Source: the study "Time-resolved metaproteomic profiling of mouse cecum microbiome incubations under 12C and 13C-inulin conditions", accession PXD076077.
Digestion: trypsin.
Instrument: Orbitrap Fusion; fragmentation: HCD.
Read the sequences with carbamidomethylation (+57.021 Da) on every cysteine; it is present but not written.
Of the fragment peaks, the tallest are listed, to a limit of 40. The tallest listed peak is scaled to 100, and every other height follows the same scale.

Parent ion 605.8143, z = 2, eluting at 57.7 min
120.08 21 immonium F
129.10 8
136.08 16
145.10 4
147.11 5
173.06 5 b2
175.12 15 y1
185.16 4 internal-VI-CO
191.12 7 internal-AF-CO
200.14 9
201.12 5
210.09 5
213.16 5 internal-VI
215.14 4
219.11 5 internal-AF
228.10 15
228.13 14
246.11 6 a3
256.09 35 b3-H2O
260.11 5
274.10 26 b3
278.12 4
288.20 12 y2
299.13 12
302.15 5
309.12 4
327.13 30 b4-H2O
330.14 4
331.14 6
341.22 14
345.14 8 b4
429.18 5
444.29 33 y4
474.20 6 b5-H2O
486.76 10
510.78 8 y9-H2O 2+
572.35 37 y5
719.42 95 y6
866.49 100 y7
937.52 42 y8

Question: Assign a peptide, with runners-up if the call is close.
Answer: DGTAFFQGVIR
Posterior probability: 0.99

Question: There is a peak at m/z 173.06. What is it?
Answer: m/z 173.06 is b2: the first 2 residues (DG), charge 1+.

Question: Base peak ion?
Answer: m/z 866.49 is identified as y7, representing the last 7 residues (FFQGVIR), charge 1+.

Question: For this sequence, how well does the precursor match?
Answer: The deviation from the calculated m/z of 605.8144 is -0.1 ppm.

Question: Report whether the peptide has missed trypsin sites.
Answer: No, none.